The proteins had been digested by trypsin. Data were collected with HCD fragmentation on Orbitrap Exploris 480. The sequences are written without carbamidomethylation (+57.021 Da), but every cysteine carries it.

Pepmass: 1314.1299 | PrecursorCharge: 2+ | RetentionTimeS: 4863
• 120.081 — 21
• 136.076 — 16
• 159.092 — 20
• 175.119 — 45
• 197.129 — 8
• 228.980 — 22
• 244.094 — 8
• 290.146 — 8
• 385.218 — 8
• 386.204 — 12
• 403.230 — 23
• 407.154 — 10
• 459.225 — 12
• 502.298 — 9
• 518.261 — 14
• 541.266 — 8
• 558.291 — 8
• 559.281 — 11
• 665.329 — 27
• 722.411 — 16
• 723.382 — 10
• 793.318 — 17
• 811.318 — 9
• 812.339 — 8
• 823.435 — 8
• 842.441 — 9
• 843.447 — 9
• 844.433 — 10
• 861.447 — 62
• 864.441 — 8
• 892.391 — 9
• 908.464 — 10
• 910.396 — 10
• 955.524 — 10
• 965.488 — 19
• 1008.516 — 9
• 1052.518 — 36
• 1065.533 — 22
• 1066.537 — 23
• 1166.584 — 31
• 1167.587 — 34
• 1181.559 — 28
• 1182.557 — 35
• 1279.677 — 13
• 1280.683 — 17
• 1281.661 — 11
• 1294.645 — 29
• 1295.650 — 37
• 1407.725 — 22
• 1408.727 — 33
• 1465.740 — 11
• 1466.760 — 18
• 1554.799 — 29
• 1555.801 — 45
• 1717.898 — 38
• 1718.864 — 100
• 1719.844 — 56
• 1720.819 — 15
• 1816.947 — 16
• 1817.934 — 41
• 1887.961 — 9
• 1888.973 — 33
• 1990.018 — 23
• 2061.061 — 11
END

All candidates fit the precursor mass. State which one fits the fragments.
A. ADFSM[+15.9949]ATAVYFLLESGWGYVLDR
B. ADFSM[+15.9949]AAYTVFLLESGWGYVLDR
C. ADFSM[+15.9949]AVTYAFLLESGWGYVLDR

A: ADFSM[+15.9949]ATAVYFLLESGWGYVLDR. Number of matched b and y ions: 13 for A, 11 for B and 11 for C.

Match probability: 99%
Peak identities: 175.119 = y1, 1555.801 = y13 13C, 1295.650 = y11 13C, 1052.518 = y9, 1182.557 = y10 13C, 1408.727 = y12 13C, 1554.799 = y13, 1294.645 = y11, 1181.559 = y10, 403.230 = y3, 1407.725 = y12, 120.081 = imm. F, 159.092 = imm. W, 965.488 = y8, 793.318 = b8-18, 136.076 = imm. Y, 386.204 = y3-17, 910.396 = b9, 908.464 = y7, 1887.961 = y16, 892.391 = b9-18, 502.298 = y4, 385.218 = y3-18, 290.146 = y2